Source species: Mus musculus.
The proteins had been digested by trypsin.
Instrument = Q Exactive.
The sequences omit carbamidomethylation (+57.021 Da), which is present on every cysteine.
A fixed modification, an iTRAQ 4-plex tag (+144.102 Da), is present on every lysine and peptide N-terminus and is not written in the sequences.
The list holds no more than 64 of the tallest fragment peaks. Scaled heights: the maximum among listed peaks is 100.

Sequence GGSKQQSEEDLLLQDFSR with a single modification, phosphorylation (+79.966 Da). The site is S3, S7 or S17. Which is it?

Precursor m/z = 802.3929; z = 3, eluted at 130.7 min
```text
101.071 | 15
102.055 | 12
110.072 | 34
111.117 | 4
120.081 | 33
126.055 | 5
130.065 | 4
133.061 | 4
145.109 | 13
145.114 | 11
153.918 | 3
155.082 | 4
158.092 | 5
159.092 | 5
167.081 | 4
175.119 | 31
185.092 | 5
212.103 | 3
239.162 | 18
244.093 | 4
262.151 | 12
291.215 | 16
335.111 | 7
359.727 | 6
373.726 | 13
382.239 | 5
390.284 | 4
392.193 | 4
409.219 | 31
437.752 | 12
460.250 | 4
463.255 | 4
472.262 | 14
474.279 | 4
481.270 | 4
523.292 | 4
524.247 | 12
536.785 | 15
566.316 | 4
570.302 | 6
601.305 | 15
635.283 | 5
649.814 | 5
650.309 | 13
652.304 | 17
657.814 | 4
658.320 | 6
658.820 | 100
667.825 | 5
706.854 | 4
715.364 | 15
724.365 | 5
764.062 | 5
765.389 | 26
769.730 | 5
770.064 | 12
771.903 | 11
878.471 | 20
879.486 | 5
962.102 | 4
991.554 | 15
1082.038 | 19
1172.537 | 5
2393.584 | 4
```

For b5^2 at 373.726 and b6^2 at 437.752, S7 gives a match and placement on S3 gives none. With the modification on S7 there is a fit to y3 at 409.219, y6 at 765.389 and y7 at 878.471; with it on S17 there is not. The site is S7: GGSKQQS(+79.97)EEDLLLQDFSR.

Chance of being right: 99%
Fragment matches:
b10-H3PO4^2 658.820
Imm-F 120.081
y3 409.219
y1 175.119
y6 765.389
y7 878.471
y5 652.304
b11-H3PO4^2 715.364
y8 991.554
b8-H3PO4^2 536.785
b9-H3PO4^2 601.305
Imm-Q 101.071
b7-H3PO4^2 472.262
b5^2 373.726
intact tag 145.109
Imm-E 102.055
y2 262.151
precursor-H3PO4^3+i 770.064
b6^2 437.752
y4 524.247
b12-H3PO4^2 771.903
precursor-H3PO4^3 769.730
y5-NH3 635.283
y1-NH3 158.092
y3-NH3 392.193
internal QD 244.093